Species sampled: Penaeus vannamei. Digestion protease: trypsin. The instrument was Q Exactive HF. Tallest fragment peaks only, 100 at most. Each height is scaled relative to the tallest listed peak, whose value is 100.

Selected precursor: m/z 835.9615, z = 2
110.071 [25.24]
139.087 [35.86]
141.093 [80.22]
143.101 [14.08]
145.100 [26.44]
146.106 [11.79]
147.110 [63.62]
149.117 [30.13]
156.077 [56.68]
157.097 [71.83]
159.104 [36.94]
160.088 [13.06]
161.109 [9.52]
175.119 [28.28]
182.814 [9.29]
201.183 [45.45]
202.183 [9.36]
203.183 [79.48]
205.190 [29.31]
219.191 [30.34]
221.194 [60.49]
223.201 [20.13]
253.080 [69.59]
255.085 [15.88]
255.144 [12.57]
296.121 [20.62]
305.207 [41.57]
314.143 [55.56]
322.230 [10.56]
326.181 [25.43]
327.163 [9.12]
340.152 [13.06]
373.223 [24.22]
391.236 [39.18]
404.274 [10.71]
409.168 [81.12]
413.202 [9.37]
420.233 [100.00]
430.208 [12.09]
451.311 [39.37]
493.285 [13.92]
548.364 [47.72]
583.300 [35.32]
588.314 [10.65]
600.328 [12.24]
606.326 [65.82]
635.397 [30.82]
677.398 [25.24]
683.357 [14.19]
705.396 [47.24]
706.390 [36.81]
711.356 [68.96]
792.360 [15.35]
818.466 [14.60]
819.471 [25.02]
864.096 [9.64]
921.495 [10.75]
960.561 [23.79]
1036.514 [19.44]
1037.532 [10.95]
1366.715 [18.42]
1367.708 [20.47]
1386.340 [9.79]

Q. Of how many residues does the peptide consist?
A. The peptide has 9 residues.

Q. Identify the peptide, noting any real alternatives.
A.
* [+304.2054]-DYQPLDSPK[+304.2054] - 99%

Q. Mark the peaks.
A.
| m/z | ion |
|---|---|
| 305.207 | whole tag |
| 420.233 | b1 |
| 451.311 | y1 |
| 548.364 | y2 |
| 583.300 | b2 |
| 635.397 | y3 |
| 683.357 | a3 |
| 711.356 | b3 |
| 921.495 | b5 |
| 960.561 | y6 |
| 1036.514 | b6 |

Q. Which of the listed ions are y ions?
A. y1, y2, y3 and y6.